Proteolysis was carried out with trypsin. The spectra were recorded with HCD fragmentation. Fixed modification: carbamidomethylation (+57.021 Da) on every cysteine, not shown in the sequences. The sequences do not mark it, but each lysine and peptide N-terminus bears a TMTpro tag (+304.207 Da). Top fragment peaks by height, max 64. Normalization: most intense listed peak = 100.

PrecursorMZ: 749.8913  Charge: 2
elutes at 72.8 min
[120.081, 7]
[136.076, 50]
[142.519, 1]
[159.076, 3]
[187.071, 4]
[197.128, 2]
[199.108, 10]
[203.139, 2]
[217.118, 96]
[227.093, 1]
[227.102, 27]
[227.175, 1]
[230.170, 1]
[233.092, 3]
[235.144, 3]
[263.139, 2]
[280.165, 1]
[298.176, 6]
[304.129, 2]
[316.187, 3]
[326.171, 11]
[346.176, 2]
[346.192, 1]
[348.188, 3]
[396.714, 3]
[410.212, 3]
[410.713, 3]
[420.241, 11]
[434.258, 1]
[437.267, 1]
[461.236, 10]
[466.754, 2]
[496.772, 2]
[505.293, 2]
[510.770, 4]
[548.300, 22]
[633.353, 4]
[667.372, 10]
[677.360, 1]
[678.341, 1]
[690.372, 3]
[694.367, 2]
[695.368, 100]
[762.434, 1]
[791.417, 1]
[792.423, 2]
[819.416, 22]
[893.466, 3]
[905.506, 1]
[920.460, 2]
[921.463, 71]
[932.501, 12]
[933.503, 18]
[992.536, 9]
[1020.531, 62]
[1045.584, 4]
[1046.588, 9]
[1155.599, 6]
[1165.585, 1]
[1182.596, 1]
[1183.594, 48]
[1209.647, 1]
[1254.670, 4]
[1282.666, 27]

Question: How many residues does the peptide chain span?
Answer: It has 10 residues.

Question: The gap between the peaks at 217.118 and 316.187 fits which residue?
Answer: The two peaks differ by 99.069; this matches valine (V), residue mass 99.068.

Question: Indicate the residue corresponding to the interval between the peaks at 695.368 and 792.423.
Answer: The interval measures 97.055 and matches proline (P), residue mass 97.053.

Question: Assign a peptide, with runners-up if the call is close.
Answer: DQFPEVYVPT
Posterior probability: 99%
Competing matches: -

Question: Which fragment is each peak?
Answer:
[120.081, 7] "imm(F)"
[136.076, 50] "imm(Y)"
[142.519, 1] "?"
[159.076, 3] "?"
[187.071, 4] "?"
[197.128, 2] "int VP"
[199.108, 10] "y2-H2O"
[203.139, 2] "?"
[217.118, 96] "y2"
[227.093, 1] "?"
[227.102, 27] "int PE"
[227.175, 1] "?"
[230.170, 1] "?"
[233.092, 3] "?"
[235.144, 3] "int VY-CO"
[263.139, 2] "int VY"
[280.165, 1] "?"
[298.176, 6] "y3-H2O"
[304.129, 2] "?"
[316.187, 3] "y3"
[326.171, 11] "int PEV"
[346.176, 2] "?"
[346.192, 1] "?"
[348.188, 3] "?"
[396.714, 3] "?"
[410.212, 3] "?"
[410.713, 3] "?"
[420.241, 11] "b1"
[434.258, 1] "?"
[437.267, 1] "?"
[461.236, 10] "y4-H2O"
[466.754, 2] "?"
[496.772, 2] "?"
[505.293, 2] "?"
[510.770, 4] "?"
[548.300, 22] "b2"
[633.353, 4] "?"
[667.372, 10] "a3"
[677.360, 1] "b3-H2O"
[678.341, 1] "b3-NH3"
[690.372, 3] "?"
[694.367, 2] "?"
[695.368, 100] "b3"
[762.434, 1] "?"
[791.417, 1] "?"
[792.423, 2] "b4"
[819.416, 22] "?"
[893.466, 3] "a5"
[905.506, 1] "?"
[920.460, 2] "?"
[921.463, 71] "b5"
[932.501, 12] "?"
[933.503, 18] "?"
[992.536, 9] "a6"
[1020.531, 62] "b6"
[1045.584, 4] "?"
[1046.588, 9] "?"
[1155.599, 6] "a7"
[1165.585, 1] "b7-H2O"
[1182.596, 1] "?"
[1183.594, 48] "b7"
[1209.647, 1] "?"
[1254.670, 4] "a8"
[1282.666, 27] "b8"

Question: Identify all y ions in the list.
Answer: y2 and y3.

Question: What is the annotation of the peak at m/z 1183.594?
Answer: The ion at m/z 1183.594 is b7, corresponding to the first 7 residues (DQFPEVY), charge 1+.

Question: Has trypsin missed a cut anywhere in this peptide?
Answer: Missed cleavages: none.